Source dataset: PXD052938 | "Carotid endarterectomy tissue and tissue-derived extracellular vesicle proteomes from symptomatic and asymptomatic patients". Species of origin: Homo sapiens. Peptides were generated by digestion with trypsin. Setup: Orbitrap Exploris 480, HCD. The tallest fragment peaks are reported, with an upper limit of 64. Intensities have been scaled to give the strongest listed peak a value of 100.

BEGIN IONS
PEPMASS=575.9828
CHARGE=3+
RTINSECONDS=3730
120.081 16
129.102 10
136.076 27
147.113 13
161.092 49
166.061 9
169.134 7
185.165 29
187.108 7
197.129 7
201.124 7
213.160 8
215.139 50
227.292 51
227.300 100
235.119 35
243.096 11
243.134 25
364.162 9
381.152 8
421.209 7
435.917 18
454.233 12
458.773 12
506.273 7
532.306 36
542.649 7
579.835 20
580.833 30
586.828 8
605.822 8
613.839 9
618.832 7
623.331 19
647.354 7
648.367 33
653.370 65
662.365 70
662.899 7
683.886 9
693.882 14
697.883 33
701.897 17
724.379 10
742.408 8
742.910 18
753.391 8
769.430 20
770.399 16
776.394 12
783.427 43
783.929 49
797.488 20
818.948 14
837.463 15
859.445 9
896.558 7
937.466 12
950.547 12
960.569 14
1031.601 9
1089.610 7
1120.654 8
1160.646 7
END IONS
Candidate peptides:
* LEPHEGLLLRFPYAA	99%
PTMs: none
Monoisotopic mass: 1724.9250 Da
Mass error: +0.9 ppm
Share of listed intensity explained: 38%
Cleavages seen: 11 of 14
Species: Homo sapiens
Observed mass: 1724.927 Da
Order not shown by the fragments: L1-E2, H4-E5, G6-L7
Labelled peaks:
120.081 immonium F
136.076 immonium Y
161.092 y2
215.139 a2
243.134 b2
364.162 internal EPH
421.209 y4
579.835 b10^2
647.354 internal PHEGLL
653.370 b11^2
693.882 y12^2
701.897 b12^2
724.379 y6
742.408 y13^2
776.394 b7
783.427 b13^2
783.929 b13^2 isotope
818.948 b14^2
837.463 y7
950.547 y8
1120.654 y10